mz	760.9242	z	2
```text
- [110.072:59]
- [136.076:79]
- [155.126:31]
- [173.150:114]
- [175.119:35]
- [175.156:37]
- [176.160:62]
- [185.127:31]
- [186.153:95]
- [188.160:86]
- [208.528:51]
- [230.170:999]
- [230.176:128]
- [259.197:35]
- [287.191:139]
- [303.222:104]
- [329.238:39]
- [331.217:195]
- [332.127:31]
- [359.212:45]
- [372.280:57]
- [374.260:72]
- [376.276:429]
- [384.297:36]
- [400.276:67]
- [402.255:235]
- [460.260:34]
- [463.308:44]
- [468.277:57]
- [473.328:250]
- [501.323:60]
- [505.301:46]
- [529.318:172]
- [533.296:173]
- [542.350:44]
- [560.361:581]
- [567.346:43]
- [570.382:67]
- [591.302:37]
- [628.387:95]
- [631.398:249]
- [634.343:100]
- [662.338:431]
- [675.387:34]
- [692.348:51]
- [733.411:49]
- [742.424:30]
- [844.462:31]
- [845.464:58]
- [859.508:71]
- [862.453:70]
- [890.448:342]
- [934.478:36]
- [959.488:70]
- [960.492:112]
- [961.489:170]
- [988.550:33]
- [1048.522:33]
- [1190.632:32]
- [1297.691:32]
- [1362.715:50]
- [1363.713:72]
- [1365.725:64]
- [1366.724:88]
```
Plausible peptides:
1) [+229.1629]-TAMEVEAPSK[+229.1629] | 90%
Modified residues: a TMT 6/10/11-plex tag on the N-terminus and a TMT 6/10/11-plex tag on K10
Monoisotopic mass: 1519.8322 Da
Matched intensity: 61%
Measured neutral mass: 1519.834 Da
Order not shown by the fragments: V5-E6
Annotation: 230.170 is intact tag; 303.222 is a1; 331.217 is b1; 332.127 is internal AME; 374.260 is a2; 376.276 is y1; 402.255 is b2; 463.308 is y2; 505.301 is a3; 533.296 is b3; 542.350 is y3-H2O; 560.361 is y3; 631.398 is y4; 634.343 is a4; 662.338 is b4; 742.424 is y5-H2O; 859.508 is y6; 862.453 is a6; 890.448 is b6; 961.489 is b7; 988.550 is y7; 1190.632 is y9
Apparently also in the isolation window: [+229.1629]-ETMTIENPK[+229.1629] [z=2] - 460.260 is b2; 473.328 is y2; 591.302 is b3; 692.348 is b4; 934.478 is b6; 1048.522 is b7

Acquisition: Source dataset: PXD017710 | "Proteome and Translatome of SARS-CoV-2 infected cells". Source organism: Homo sapiens. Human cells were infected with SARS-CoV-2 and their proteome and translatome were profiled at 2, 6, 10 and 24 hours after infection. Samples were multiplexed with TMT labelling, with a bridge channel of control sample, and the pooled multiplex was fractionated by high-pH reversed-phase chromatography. Conditions of this sample: run type: fraction series; material: cells; fraction: 3. The sample was digested using trypsin. Fragment spectra were generated by HCD and measured on Q Exactive HF.